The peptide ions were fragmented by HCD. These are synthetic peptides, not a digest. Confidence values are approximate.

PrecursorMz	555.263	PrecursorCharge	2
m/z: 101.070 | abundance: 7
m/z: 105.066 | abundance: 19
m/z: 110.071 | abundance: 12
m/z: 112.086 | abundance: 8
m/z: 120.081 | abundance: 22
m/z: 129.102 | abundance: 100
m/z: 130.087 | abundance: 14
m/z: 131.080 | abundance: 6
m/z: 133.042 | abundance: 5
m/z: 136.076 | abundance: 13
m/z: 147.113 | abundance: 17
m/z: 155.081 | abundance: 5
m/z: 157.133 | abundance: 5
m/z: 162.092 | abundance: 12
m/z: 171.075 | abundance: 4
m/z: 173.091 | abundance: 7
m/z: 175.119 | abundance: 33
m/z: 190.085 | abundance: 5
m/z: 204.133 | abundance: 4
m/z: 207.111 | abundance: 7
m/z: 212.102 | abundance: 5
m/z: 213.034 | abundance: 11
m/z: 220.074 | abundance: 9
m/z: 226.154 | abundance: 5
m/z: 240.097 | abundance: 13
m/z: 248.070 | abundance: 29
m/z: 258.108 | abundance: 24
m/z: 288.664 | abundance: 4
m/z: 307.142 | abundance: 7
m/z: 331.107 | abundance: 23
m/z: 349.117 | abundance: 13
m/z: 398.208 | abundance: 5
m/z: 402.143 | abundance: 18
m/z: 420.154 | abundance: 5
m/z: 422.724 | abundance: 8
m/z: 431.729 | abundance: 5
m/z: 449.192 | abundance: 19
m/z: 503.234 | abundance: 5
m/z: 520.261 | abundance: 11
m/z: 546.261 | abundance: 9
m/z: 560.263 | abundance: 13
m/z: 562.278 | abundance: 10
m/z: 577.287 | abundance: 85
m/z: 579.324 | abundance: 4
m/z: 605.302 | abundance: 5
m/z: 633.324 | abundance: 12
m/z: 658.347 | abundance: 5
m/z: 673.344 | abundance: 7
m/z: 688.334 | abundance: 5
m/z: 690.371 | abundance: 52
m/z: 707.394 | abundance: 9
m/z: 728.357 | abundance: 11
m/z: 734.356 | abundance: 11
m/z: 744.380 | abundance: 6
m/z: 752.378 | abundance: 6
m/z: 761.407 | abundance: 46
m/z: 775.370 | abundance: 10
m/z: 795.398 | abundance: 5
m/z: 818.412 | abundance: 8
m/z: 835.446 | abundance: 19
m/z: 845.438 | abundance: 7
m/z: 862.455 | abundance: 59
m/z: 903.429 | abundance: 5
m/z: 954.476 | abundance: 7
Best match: SC[Carbamidomethyl]TAIGGRC[Carbamidomethyl]K (almost certain, 99%)
Explained intensity: 60%
Precursor neutral mass: 1108.511 Da
Stretches of unproven order: S1-C2, G7-R8
Fragment annotation:
y1 147.113
y2 307.142
y4 520.261
y5 577.287
y6 690.371
y7 761.407
y8 862.455
y8++ 431.729
b2 248.070
b3 349.117
b4 420.154
y1-H2O 129.102
y1-NH3 130.087
y4-NH3 503.234
y5-NH3 560.263
y6-NH3 673.344
y7-NH3 744.380
y8-H2O++ 422.724
b3-H2O 331.107
b4-H2O 402.143
a2 220.074
precursor-H2O++ 546.261
internal-TA-H2O 155.081
internal-TA 173.091
imm(R-NH3) 112.086
imm(C(cam)) 133.042